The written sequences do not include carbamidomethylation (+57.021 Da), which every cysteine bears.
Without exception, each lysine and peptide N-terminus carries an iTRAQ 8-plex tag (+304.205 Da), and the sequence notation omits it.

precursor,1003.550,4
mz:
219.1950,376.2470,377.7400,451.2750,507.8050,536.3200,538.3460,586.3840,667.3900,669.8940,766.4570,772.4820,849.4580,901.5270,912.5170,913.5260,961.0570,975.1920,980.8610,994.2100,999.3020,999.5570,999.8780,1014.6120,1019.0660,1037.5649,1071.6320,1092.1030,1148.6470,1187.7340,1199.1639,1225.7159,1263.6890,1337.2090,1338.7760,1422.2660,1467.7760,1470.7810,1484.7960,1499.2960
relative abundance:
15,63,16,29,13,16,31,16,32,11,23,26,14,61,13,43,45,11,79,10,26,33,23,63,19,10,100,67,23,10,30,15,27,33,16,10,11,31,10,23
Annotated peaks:
- 1071.6320: b8+
- 980.8610: y23+++
- 1092.1030: y16++
- 376.2470: b1+
- 1014.6120: b7+
- 901.5270: b6+
- 961.0570: y14++
- 913.5260: y5+
- 1337.2090: y20++
- 999.5570: precursor-NH3++++ iso1
- 667.3900: y3+
- 1470.7810: y23++
- 538.3460: y2+
- 1199.1639: y18++
- 1263.6890: y19++
- 772.4820: b5+
- 999.3020: precursor-NH3++++
- 1499.2960: y24++
- 999.8780: y24+++
- 766.4570: y4+
- 1148.6470: y17++
- 586.3840: b3+
- 1338.7760: b11+
- 1225.7159: b10+
- 1422.2660: y22++
- 1037.5649: y25+++
- 1484.7960: b25-NH3++
Likeliest peptide: APLSVELGPGIM[Oxidation]ETIFDGIQRPLETIFVESK (prob. 0.99)
PTMs: oxidation on M12 | Share of listed intensity explained: 84% | Source protein: ATPase F1/V1/A1 complex alpha/beta subunit N-terminal domain-containing protein (PTTT1_LOCUS9687, A0A8J9X437) | Position in protein: 78-108 | Species: Phaeodactylum tricornutum | Precursor neutral mass: 4010.171 Da | Residues whose order the peaks leave open: P2-L3, S4-V5, F16-D17, G18-I26, S30-K31

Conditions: Derived from Phaeodactylum tricornutum. Recorded for this sample: material: cells. The proteins underwent trypsin digestion. Instrument = LTQ Orbitrap Velos.